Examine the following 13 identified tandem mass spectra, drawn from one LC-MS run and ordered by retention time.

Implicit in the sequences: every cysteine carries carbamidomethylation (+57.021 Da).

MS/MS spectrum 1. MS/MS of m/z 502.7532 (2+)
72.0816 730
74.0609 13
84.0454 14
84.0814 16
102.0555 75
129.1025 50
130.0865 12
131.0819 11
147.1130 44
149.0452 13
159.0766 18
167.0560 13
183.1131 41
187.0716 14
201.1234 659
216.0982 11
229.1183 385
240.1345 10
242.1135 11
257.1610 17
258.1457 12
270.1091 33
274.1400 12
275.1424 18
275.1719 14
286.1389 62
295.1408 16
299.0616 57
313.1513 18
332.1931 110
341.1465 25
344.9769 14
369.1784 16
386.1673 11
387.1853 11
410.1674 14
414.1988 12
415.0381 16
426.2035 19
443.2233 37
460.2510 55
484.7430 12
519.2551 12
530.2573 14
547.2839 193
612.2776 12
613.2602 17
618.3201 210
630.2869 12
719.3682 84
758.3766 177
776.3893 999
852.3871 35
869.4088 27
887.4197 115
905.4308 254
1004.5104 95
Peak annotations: 147.11 = y1 | 275.17 = y2 | 332.19 = y3 | 460.25 = y4 | 547.28 = y5 | 618.32 = y6 | 719.37 = y7 | 776.39 = y8 | 905.43 = y9 | 229.12 = b2 | 286.14 = b3 | 387.19 = b4 | 129.10 = y1-H2O | 130.09 = y1-NH3 | 257.16 = y2-H2O | 443.22 = y4-NH3 | 530.26 = y5-NH3 | 758.38 = y8-H2O | 887.42 = y9-H2O | 369.18 = b4-H2O | 201.12 = a2 | 258.15 = a3 | 131.08 = internal GT-CO | 159.08 = internal GT | 187.07 = internal EG | 216.10 = internal SQ | 72.08 = imm V | 74.06 = imm T | 84.05 = imm E-H2O | 84.08 = imm K-NH3 | 102.06 = imm E
Proposed sequence: VEGTASQGQK
Confidence: almost certain
Other candidates: n/a

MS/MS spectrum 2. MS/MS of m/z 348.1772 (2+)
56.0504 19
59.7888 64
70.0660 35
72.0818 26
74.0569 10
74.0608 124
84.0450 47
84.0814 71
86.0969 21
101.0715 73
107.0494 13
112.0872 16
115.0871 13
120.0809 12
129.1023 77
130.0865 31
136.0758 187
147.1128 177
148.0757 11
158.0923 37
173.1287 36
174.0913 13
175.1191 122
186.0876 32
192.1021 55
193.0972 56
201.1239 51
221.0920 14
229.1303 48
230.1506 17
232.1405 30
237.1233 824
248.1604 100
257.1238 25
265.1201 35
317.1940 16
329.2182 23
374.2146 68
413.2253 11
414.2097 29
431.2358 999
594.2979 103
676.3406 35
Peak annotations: 175.12 = y1 | 317.19 = y3 | 374.21 = y4 | 431.24 = y5 | 594.30 = y6 | 265.12 = b2 | 158.09 = y1-NH3 | 229.13 = y2-NH3 | 414.21 = y5-NH3 | 74.06 = a1 | 237.12 = a2 | 186.09 = internal GGA | 193.10 = internal YG-CO | 221.09 = internal YG | 257.12 = internal GGAA | 112.09 = imm R-NH3 | 136.08 = imm Y
Proposed sequence: TYGGAAR
Confidence: almost certain
Other candidates: n/a

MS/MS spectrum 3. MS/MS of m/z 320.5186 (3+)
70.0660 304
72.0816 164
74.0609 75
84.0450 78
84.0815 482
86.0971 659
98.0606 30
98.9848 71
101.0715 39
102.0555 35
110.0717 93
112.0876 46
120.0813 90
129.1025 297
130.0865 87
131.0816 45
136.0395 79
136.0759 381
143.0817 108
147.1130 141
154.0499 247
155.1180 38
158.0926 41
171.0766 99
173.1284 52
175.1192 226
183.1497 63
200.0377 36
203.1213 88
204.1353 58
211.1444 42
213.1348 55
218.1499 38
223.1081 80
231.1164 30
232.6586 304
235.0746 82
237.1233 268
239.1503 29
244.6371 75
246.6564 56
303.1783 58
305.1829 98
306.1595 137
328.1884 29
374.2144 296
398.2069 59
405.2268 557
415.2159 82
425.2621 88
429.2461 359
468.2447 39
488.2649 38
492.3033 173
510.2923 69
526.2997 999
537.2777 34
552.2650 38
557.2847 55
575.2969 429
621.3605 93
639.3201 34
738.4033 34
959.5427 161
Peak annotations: 147.11 = y1 | 74.06 = y1²⁺ | 204.14 = y2 | 305.18 = y3 | 468.24 = y4 | 492.30 = b4 | 246.66 = b4²⁺ | 328.19 = b5²⁺ | 129.10 = y1-H2O | 130.09 = y1-NH3 | 239.15 = b2-NH3 | 738.40 = b6-H2O | 959.54 = prec | 72.08 = imm V | 84.08 = imm K-NH3 | 110.07 = imm H | 112.09 = imm R-NH3 | 136.08 = imm Y
Proposed sequence: VRVHYTGK
Confidence: highly likely
Other candidates: n/a

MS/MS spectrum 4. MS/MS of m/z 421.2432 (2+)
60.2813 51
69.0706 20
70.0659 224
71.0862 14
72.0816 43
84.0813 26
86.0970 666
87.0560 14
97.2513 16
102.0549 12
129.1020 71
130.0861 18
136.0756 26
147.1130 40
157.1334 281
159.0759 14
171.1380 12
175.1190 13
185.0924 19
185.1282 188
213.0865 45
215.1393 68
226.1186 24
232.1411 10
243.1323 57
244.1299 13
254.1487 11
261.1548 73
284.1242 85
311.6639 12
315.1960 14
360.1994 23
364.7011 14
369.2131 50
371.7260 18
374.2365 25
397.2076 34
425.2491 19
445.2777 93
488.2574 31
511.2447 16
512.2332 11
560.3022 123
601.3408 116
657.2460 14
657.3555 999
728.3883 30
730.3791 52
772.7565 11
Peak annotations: 147.11 = y1 | 261.15 = y2 | 374.24 = y3 | 445.28 = y4 | 560.30 = y5 | 657.36 = y6 | 728.39 = y7 | 364.70 = y7²⁺ | 185.13 = b2 | 397.21 = b4 | 129.10 = y1-H2O | 130.09 = y1-NH3 | 244.13 = y2-NH3 | 157.13 = a2 | 369.21 = a4 | 185.09 = internal PD-CO | 213.09 = internal PD | 284.12 = internal APD | 70.07 = imm P | 84.08 = imm K-NH3 | 86.10 = imm L/I | 87.06 = imm N
Proposed sequence: IAPDAINK
Confidence: almost certain
Other candidates: n/a

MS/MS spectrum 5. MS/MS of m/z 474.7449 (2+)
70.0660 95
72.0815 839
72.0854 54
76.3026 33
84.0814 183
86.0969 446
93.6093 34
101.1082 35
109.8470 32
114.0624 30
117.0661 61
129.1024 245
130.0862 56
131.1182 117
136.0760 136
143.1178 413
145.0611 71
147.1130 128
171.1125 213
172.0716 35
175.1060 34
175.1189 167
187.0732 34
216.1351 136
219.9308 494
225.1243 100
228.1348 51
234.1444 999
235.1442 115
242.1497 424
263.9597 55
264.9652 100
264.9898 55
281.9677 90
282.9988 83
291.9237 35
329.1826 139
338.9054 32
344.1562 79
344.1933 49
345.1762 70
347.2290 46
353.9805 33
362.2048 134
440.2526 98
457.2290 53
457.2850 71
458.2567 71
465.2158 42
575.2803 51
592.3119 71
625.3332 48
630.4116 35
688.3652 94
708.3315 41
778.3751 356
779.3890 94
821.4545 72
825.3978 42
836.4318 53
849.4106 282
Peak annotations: 147.11 = y1 | 234.14 = y2 | 347.23 = y3 | 592.31 = y5 | 778.38 = y7 | 849.41 = y8 | 171.11 = b2 | 228.13 = b3 | 129.10 = y1-H2O | 130.09 = y1-NH3 | 216.14 = y2-H2O | 575.28 = y5-NH3 | 143.12 = a2 | 187.07 = internal GE | 72.08 = imm V | 84.08 = imm K-NH3 | 86.10 = imm L/I | 101.11 = imm K
Proposed sequence: VAGEMNLSK
Confidence: almost certain
Other candidates: n/a

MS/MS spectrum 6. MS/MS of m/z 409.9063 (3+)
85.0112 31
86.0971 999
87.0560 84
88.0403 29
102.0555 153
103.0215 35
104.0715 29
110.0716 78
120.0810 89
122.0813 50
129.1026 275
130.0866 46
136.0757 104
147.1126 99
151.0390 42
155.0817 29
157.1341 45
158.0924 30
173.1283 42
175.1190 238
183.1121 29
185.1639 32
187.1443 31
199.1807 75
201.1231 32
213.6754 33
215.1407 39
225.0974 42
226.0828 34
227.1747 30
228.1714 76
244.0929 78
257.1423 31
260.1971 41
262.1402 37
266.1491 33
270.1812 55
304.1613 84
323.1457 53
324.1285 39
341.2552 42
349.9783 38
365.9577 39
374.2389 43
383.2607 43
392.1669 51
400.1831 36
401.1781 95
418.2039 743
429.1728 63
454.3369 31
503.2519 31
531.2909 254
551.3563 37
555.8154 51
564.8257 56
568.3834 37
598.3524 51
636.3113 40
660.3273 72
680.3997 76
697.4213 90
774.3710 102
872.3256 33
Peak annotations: 175.12 = y1 | 304.16 = y2 | 418.20 = y3 | 531.29 = y4 | 266.15 = y4²⁺ | 660.33 = y5 | 774.37 = y6 | 564.83 = y9²⁺ | 228.17 = b2 | 341.26 = b3 | 454.34 = b4 | 568.38 = b5 | 697.42 = b6 | 158.09 = y1-NH3 | 401.18 = y3-NH3 | 257.14 = y4-H2O²⁺ | 555.82 = y9-H2O²⁺ | 551.36 = b5-NH3 | 680.40 = b6-NH3 | 199.18 = internal LI-CO | 226.08 = internal NE-H2O | 227.17 = internal LI | 244.09 = internal NE | 86.10 = imm L/I | 87.06 = imm N | 102.06 = imm E
Proposed sequence: VKLINELNER
Confidence: almost certain
Other candidates: n/a

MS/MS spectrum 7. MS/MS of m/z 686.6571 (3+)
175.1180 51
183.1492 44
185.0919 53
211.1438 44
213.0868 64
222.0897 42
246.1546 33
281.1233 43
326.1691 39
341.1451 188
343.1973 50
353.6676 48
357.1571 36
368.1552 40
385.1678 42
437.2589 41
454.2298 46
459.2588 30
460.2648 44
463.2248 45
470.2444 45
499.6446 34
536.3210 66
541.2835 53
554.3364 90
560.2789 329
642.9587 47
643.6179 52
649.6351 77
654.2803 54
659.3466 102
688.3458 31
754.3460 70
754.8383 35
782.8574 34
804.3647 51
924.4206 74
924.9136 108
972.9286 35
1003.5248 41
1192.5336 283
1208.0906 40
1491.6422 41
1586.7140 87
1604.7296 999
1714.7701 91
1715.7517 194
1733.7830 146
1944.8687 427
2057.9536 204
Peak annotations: 175.12 = y1 | 460.26 = y3 | 353.67 = y5²⁺ | 1192.53 = y10 | 654.28 = y11²⁺ | 754.35 = y13²⁺ | 1604.73 = y14 | 924.42 = y16²⁺ | 1944.87 = y17 | 972.93 = y17²⁺ | 211.14 = b2 | 326.17 = b3 | 454.23 = b4 | 1586.71 = y14-H2O | 1714.77 = y15-H2O | 1715.75 = y15-NH3 | 183.15 = a2 | 2057.95 = prec | 185.09 = internal PS | 213.09 = internal PD | 341.15 = internal PDQ
Proposed sequence: IPDQPSLDGNTVDMDRER
Confidence: almost certain
Other candidates: n/a

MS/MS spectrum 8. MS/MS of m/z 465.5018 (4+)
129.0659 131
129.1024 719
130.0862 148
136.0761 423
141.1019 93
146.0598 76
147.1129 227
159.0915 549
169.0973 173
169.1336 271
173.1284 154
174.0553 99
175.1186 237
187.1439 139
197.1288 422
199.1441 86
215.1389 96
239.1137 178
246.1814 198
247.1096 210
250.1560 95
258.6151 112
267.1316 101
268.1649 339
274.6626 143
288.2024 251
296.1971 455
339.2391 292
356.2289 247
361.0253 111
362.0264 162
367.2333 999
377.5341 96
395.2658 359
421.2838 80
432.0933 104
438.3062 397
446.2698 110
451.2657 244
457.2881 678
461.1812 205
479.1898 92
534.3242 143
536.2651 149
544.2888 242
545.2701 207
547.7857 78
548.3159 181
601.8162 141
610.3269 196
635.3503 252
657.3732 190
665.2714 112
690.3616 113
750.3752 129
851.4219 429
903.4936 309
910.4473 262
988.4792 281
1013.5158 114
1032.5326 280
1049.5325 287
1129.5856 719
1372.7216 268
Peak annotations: 175.12 = y1 | 288.20 = y2 | 451.27 = y3 | 548.32 = y4 | 274.66 = y4²⁺ | 635.35 = y5 | 750.38 = y6 | 851.42 = y7 | 988.48 = y8 | 545.27 = y9²⁺ | 601.82 = y10²⁺ | 1372.72 = y12 | 356.23 = b3 | 544.29 = b5 | 657.37 = b6 | 536.27 = y9-H2O²⁺ | 136.08 = imm Y
Proposed sequence: KQVMGLITHTDSPYIR
Confidence: almost certain
Other candidates: n/a

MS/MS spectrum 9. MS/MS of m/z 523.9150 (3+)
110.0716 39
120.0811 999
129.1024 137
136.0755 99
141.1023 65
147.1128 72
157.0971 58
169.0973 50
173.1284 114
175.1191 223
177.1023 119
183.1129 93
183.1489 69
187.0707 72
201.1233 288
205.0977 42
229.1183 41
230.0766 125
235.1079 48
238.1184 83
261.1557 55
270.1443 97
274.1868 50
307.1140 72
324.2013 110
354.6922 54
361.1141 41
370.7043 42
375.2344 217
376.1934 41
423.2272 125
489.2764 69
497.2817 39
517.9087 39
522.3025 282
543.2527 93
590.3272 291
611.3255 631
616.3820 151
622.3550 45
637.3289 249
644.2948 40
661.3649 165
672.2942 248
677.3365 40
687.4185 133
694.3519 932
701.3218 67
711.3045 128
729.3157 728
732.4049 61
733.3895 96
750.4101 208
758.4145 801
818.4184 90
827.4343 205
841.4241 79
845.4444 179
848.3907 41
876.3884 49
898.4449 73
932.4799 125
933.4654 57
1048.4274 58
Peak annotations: 175.12 = y1 | 274.19 = y2 | 375.23 = y3 | 522.30 = y4 | 637.33 = y5 | 694.35 = y6 | 841.42 = y7 | 898.44 = y8 | 543.25 = b5 | 672.29 = b6 | 729.32 = b7 | 876.39 = b8 | 1048.43 = b10 | 235.11 = b4-NH3²⁺ | 711.30 = b7-H2O | 644.29 = a6 | 701.32 = a7 | 848.39 = a8 | 517.91 = prec-H2O³⁺ | 173.13 = internal TV-CO | 177.10 = internal GF-CO | 183.11 = internal TV-H2O | 187.07 = internal GE | 201.12 = internal TV | 205.10 = internal GF | 120.08 = imm F
Proposed sequence: EREAGEGFGDFTVR
Confidence: almost certain
Other candidates: n/a
Likely also present: TRPAANPIQFTLNK (3+), giving 147.11 = y1 | 261.16 = y2 | 497.28 = b5 | 611.33 = b6 | 622.36 = y5 | 750.41 = y6

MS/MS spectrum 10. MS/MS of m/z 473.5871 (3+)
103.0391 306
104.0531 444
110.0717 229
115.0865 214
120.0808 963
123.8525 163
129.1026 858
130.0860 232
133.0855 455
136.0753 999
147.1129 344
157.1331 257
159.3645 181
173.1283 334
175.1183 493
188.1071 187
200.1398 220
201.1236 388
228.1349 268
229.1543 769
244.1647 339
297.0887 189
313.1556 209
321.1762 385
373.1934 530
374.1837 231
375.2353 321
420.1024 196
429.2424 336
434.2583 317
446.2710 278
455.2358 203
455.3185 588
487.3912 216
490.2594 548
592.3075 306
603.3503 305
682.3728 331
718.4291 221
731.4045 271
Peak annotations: 175.12 = y1 | 375.24 = y3 | 490.26 = y4 | 603.35 = y5 | 731.40 = y7 | 201.12 = b2 | 173.13 = a2
Proposed sequence: VTLSGTEGALDSLR
Confidence: highly likely
Other candidates: n/a

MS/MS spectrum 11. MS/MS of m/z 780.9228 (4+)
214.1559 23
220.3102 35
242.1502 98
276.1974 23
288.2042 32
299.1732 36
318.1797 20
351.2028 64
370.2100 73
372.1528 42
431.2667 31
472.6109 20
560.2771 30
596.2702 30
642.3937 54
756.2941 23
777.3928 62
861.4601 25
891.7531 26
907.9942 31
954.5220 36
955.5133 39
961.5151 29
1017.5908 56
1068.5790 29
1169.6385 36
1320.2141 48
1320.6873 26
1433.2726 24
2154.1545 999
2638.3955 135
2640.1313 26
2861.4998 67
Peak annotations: 288.20 = y2 | 642.39 = y5 | 907.99 = y15²⁺ | 2154.15 = y18 | 1169.64 = y20²⁺ | 2638.40 = y24 | 242.15 = b2 | 370.21 = b3 | 1068.58 = y18-H2O²⁺ | 2861.50 = y26-H2O | 214.16 = a2 | 299.17 = internal QLG
Proposed sequence: LQQLGGGEAIPLEGREENIVFEVPKELR
Confidence: highly likely
Other candidates: n/a

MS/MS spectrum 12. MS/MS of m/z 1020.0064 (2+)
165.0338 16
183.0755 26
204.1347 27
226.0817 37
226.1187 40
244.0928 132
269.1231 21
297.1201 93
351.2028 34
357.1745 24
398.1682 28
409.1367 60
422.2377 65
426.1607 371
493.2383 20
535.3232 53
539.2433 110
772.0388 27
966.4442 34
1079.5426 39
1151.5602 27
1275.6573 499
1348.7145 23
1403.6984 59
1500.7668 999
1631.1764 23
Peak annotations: 204.13 = y2 | 351.20 = y3 | 422.24 = y4 | 535.32 = y5 | 1275.66 = y12 | 1403.70 = y14 | 1500.77 = y15 | 183.08 = b2 | 297.12 = b3 | 426.16 = b4 | 539.24 = b5 | 409.14 = b4-NH3 | 269.12 = a3 | 398.17 = a4 | 226.08 = internal NE-H2O | 226.12 = internal PGA | 244.09 = internal NE | 357.17 = internal NEL
Proposed sequence: [Gln->pyro-Glu]-QANELPGAPSQEEAVIAFGK
Confidence: almost certain
Other candidates: n/a

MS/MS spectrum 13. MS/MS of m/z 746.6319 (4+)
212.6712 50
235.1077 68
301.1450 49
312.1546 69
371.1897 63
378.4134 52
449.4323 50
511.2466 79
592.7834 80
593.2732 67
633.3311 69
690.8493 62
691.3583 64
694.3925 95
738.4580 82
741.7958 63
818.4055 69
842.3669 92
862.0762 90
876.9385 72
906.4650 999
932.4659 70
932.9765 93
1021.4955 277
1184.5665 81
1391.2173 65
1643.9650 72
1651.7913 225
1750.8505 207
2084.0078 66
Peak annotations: 694.39 = y5 | 906.47 = y7 | 1021.50 = y8 | 511.25 = y8²⁺ | 842.37 = b7 | 1184.57 = b10 | 592.78 = b10²⁺ | 690.85 = b12²⁺ | 1651.79 = b15 | 1750.85 = b16 | 932.47 = b17²⁺ | 818.41 = b22³⁺ | 235.11 = a2 | 312.15 = internal VDP | 371.19 = internal VDGV
Proposed sequence: DFVDHLDKVDPVDGVVLVDPDYLKDR
Confidence: highly likely
Other candidates: n/a

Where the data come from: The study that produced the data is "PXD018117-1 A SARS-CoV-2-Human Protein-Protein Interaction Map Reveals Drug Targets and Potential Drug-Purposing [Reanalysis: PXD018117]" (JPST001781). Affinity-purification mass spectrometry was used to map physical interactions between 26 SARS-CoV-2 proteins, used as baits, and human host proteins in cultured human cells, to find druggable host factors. Peptides were produced with trypsin as the protease. Instrument of acquisition: Q Exactive Plus.